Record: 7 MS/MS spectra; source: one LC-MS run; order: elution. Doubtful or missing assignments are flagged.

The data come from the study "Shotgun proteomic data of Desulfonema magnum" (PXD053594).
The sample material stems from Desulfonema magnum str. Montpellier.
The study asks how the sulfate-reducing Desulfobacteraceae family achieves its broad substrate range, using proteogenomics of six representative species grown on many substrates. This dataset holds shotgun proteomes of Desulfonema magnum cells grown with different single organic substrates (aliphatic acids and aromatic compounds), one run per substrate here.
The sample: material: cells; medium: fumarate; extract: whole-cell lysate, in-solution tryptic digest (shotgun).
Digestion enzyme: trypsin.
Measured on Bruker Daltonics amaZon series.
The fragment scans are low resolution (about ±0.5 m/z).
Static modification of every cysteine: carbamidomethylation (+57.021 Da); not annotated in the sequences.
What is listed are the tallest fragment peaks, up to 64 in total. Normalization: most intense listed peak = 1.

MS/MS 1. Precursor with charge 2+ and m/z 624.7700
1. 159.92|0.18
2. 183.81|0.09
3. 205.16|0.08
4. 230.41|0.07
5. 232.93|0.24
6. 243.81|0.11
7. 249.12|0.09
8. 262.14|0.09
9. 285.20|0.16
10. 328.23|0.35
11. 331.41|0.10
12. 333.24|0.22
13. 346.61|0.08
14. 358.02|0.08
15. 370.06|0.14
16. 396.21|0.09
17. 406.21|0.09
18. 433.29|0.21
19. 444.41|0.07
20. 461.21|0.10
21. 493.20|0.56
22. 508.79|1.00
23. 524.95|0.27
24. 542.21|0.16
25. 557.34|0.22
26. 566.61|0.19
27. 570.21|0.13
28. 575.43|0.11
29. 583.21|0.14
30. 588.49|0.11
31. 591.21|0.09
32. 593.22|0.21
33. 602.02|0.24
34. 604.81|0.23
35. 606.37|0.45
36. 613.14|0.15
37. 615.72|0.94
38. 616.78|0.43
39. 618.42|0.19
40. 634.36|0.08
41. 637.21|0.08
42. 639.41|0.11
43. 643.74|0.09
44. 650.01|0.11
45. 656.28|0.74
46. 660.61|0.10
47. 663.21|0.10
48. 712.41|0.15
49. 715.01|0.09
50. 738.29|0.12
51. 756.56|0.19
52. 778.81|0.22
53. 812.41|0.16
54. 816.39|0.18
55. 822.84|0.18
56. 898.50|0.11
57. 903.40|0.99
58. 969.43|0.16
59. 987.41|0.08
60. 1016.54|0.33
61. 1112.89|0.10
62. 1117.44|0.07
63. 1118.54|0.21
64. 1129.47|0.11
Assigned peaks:
- y2, 262.14
- y3, 333.24
- y4, 493.20
- y5, 656.28
- y6, 816.39
- y7, 903.40
- y8, 1016.54
- y8^2, 508.79
- y9, 1117.44
- b2, 232.93
- b4, 433.29
- b5, 593.22
- b8, 987.41
- b3-H2O, 328.23
- b5-H2O, 575.43
- b6-H2O, 738.29
- b7-H2O, 898.50
- b8-H2O, 969.43
- a2, 205.16
- prec-H2O^2, 615.72
Proposed peptides:
1) MTLSCYCASR [almost certain, 99%]
Modifications: only the fixed ones; Explained intensity: 51%; Bonds covered: 8 of 9; Measured neutral mass: 1247.525 Da

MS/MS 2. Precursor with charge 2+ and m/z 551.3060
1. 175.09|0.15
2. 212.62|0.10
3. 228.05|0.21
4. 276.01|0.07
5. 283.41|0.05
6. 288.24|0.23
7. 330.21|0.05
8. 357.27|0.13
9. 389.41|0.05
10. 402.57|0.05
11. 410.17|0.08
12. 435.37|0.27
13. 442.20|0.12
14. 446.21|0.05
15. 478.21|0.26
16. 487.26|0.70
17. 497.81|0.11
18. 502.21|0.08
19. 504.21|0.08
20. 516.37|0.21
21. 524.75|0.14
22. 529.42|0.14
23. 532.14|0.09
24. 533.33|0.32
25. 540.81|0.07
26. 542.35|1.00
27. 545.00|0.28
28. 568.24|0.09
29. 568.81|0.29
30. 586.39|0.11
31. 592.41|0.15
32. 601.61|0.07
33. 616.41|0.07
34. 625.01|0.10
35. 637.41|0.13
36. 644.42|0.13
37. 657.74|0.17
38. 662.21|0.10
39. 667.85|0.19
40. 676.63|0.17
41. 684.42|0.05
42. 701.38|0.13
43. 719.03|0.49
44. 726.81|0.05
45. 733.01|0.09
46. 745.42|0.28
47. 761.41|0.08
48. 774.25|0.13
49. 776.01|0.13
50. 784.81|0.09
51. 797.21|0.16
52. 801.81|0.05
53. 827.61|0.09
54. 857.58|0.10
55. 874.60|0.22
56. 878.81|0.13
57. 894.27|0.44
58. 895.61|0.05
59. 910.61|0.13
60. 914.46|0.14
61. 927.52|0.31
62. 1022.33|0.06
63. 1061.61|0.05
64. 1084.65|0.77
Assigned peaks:
- y1, 175.09
- y2, 288.24
- y4, 516.37
- y5, 644.42
- y6, 745.42
- y7, 874.60
- y8^2, 487.26
- b3, 228.05
- b4, 357.27
- b6, 586.39
- b7, 701.38
- b9, 927.52
- b6-H2O, 568.24
- b7-NH3, 684.42
- prec-H2O^2, 542.35
Proposed peptides:
1) GAVETQDLIR [almost certain, 99%]
Modifications: none; Explained intensity: 36%; Bonds covered: 8 of 9; Measured neutral mass: 1100.597 Da

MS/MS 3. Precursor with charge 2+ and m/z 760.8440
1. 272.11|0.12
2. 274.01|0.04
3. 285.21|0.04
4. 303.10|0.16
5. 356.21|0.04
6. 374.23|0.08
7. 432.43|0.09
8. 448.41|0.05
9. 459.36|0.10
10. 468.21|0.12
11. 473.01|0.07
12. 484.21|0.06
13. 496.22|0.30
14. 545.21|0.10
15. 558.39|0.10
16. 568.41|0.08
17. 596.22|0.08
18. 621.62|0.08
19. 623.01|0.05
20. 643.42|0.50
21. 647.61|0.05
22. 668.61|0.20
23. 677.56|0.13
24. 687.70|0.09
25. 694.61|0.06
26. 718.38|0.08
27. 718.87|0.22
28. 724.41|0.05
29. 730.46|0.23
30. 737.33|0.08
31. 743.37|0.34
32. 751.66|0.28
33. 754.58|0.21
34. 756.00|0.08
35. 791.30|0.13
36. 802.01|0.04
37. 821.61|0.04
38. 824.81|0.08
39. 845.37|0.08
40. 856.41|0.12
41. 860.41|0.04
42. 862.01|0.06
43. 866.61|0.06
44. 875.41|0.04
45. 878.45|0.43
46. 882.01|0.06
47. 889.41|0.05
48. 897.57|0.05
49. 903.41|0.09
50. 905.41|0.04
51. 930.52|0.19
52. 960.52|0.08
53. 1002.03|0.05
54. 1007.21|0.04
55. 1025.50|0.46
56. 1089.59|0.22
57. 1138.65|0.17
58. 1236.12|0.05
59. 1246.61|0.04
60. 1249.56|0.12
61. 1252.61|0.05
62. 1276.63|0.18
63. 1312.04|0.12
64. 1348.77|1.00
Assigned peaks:
- y2, 272.11
- y3, 432.43
- y6, 791.30
- y7, 878.45
- y8, 1025.50
- y9, 1138.65
- y11, 1348.77
- b5, 496.22
- b6, 643.42
- b7, 730.46
- b8, 845.37
- b9, 960.52
- b10, 1089.59
- b11, 1249.56
- y7-H2O, 860.41
Proposed peptides:
1) GDPLLFSDDECPR [almost certain, 99%]
Modifications: only the fixed ones; Explained intensity: 46%; Bonds covered: 9 of 12; Measured neutral mass: 1519.673 Da

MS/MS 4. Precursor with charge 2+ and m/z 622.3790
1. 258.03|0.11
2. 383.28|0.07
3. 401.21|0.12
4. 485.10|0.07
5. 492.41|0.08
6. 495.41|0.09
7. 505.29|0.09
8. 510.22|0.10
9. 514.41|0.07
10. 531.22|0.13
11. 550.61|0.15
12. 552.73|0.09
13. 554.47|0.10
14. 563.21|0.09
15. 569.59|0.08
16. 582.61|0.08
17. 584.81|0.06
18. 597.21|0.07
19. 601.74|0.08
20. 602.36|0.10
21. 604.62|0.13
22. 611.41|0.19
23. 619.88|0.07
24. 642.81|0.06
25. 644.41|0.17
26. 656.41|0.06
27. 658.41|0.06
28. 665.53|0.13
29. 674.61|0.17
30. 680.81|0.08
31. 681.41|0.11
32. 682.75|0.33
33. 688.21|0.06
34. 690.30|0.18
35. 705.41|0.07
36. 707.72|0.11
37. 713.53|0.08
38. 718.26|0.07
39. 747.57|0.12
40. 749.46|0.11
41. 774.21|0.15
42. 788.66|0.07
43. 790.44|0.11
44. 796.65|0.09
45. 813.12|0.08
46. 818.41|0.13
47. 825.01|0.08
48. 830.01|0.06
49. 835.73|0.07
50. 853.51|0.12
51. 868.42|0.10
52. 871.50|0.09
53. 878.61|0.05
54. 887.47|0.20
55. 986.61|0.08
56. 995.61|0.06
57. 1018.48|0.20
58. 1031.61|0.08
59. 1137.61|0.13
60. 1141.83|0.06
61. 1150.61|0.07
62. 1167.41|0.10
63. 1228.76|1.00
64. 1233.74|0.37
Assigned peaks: none
Proposed peptides: no confident match
Measured neutral mass: 1242.743 Da

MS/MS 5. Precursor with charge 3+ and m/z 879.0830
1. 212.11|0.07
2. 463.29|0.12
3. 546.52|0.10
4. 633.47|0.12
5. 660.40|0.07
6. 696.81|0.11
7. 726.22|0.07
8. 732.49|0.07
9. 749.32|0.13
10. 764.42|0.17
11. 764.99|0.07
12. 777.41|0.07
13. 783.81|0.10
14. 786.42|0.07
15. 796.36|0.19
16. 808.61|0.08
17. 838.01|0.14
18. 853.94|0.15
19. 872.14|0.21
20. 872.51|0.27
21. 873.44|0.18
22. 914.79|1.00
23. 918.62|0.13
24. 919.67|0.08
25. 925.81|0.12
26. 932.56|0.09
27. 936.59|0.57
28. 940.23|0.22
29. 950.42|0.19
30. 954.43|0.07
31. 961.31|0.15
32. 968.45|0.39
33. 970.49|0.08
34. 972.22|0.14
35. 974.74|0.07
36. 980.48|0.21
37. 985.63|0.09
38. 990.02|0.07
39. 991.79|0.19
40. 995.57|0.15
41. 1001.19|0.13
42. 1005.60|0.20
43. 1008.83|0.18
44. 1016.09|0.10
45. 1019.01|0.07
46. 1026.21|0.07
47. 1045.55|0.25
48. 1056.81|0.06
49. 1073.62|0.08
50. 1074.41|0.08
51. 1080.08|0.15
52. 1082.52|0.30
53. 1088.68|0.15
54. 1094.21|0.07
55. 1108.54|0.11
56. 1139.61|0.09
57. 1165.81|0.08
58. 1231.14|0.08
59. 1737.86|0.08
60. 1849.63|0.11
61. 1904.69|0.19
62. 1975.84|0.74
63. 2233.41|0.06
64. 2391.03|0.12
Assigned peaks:
- y6, 660.40
- y8, 936.59
- y14^2, 796.36
- y17^2, 968.45
- y18^2, 1026.21
- y19^2, 1082.52
- b2, 212.11
- b14^2, 786.42
- b16^2, 914.79
- b17, 1975.84
- b19^2, 1088.68
- b22^2, 1231.14
- y19-H2O^2, 1073.62
- b14-H2O^2, 777.41
Proposed peptides:
1) NPFILDSKEPDDSLQEFLSGEVR [highly likely, 90%]
Modifications: none; Explained intensity: 38%; Bonds covered: 11 of 22; Measured neutral mass: 2634.227 Da

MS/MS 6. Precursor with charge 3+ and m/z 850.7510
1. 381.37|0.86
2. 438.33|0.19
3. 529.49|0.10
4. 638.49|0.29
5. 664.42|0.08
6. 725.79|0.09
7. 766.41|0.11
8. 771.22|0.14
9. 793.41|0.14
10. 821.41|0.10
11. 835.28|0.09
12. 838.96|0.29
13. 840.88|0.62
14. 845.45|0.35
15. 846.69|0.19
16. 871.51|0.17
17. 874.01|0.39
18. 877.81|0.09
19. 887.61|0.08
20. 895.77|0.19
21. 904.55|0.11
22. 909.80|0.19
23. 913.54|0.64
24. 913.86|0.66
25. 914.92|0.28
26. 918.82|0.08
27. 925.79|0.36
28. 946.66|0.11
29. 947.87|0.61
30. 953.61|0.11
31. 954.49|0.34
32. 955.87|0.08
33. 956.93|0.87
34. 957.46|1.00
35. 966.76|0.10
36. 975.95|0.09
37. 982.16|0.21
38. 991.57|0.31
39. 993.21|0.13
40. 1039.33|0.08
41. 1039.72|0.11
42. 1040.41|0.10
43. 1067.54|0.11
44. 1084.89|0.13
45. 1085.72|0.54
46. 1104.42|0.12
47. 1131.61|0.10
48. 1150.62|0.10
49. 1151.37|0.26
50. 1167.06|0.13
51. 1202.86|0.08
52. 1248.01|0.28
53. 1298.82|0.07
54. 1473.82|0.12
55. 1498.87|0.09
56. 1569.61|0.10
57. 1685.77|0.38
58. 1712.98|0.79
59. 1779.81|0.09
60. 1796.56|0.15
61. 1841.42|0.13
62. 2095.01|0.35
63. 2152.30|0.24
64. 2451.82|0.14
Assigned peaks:
- y3, 381.37
- y4, 438.33
- y6, 638.49
- y9, 909.80
- y12, 1298.82
- b10, 953.61
- b17, 1712.98
- b18^2, 913.86
- b19^2, 956.93
- b22^2, 1085.72
- b23^2, 1167.06
- b24^2, 1202.86
- y11-NH3, 1150.62
- y20-H2O^2, 1040.41
- b18-H2O^2, 904.55
- b16^2 or y8-NH3, 821.41
- y19^2 or b20-H2O^2, 991.57
Proposed peptides:
1) APATIDDPATLGEMEEALSSIGYAK [highly likely, 90%]
Modifications: none; Explained intensity: 35%; Bonds covered: 10 of 24; Measured neutral mass: 2549.231 Da

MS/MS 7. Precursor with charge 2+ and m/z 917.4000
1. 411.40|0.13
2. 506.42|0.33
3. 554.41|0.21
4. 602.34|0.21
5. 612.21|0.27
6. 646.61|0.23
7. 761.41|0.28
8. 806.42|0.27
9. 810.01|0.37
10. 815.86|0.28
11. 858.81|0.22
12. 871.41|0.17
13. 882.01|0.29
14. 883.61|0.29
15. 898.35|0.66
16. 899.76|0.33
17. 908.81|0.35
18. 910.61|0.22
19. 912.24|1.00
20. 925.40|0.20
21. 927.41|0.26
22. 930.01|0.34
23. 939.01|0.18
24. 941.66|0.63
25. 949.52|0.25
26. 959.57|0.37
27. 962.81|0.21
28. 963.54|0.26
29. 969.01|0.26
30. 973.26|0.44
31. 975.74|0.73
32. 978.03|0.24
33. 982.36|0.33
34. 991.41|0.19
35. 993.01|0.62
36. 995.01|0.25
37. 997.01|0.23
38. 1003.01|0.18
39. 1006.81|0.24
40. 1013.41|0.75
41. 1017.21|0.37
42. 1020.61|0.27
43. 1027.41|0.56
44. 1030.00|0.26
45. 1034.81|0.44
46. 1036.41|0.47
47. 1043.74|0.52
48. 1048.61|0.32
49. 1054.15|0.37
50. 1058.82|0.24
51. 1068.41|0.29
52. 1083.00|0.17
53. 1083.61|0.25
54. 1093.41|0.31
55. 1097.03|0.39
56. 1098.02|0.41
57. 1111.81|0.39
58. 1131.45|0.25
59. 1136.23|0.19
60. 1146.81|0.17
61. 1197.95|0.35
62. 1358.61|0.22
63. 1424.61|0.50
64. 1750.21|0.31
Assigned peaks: none
Proposed peptides: no reliable match
Measured neutral mass: 1832.785 Da